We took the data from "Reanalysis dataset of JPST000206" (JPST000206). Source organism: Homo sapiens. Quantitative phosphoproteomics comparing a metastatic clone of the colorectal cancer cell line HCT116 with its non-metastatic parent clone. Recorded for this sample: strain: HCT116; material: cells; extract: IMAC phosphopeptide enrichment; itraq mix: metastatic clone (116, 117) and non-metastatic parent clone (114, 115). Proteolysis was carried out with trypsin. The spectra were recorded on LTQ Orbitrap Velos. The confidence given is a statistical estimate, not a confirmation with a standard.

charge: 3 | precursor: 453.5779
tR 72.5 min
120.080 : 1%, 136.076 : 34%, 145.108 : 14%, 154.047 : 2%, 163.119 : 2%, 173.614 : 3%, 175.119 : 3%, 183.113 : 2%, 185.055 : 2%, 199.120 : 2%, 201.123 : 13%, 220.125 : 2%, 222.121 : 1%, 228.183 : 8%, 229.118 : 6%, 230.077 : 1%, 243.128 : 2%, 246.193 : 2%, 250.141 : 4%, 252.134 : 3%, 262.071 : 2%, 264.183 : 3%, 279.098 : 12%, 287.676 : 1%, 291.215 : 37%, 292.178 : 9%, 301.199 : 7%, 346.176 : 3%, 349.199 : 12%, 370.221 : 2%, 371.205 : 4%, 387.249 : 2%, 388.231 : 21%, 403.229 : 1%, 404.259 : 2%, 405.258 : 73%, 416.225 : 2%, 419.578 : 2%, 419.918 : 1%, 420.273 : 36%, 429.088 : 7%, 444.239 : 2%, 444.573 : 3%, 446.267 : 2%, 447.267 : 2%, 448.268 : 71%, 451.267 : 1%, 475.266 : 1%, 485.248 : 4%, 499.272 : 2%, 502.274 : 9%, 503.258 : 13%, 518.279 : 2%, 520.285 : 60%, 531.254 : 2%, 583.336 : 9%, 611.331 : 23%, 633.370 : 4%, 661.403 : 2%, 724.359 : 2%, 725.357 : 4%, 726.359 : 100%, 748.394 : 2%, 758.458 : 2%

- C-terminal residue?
  Lysine (K)

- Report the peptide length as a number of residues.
  9 residues in total.

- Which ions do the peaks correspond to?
  120.080 (Imm-F) | 136.076 (Imm-Y) | 145.108 (tag ion) | 201.123 (int(DI-CO)) | 229.118 (int(DI)) | 230.077 (int(DN)) | 252.134 (y_3-NH3++) | 264.183 (a_1) | 279.098 (int(YD)) | 291.215 (y_1) | 292.178 (b_1) | 349.199 (b_2) | 387.249 (y_2-H2O) | 388.231 (y_2-NH3) | 405.258 (y_2) | 420.273 (a_3) | 448.268 (b_3) | 502.274 (y_3-H2O) | 503.258 (y_3-NH3) | 520.285 (y_3) | 583.336 (a_4) | 611.331 (b_4) | 633.370 (y_4) | 726.359 (b_5) | 748.394 (y_5)

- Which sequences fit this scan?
  * [+144.1021]-FGVYDIDNK[+144.1021]: 99%